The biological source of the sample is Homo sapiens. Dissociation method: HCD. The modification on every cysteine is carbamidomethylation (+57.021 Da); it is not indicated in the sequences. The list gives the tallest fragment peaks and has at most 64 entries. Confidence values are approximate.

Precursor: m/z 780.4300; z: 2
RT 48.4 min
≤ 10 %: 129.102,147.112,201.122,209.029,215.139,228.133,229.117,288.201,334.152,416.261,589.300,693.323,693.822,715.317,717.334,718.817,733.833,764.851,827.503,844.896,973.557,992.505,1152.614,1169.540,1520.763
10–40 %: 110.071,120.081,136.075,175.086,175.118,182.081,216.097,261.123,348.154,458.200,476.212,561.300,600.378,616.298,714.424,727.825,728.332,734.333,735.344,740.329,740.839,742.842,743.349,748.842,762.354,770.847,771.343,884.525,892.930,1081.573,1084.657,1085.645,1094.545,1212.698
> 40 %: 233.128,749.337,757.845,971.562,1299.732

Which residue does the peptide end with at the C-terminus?
R = arginine.

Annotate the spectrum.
{"175.118": "y(1)", "288.201": "y(2)", "416.261": "y(3)", "600.378": "y(5)", "714.424": "y(6)", "827.503": "y(7)", "884.525": "y(8)", "971.562": "y(9)", "1084.657": "y(10)", "1212.698": "y(11)", "1299.732": "y(12)", "261.123": "b(2)", "348.154": "b(3)", "476.212": "b(4)", "589.300": "b(5)", "458.200": "b(4)-H2O", "233.128": "a(2)", "561.300": "a(5)", "201.122": "internal-IS", "216.097": "internal-SQ", "228.133": "internal-LN", "136.075": "Y immonium"}

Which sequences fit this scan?
PYSQISGLNALQLR
Assignment confidence: 0.99

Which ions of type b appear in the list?
b2, b3, b4 and b5.

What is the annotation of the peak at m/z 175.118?
The ion at m/z 175.118 is y(1), corresponding to the last residue (R), charge 1+.

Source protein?
GPI-anchor transamidase component PIGS (PIGS, Q96S52), residues 47 to 60.

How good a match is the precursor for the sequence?
By calculation the m/z is 780.4306, which means an error of -0.8 ppm.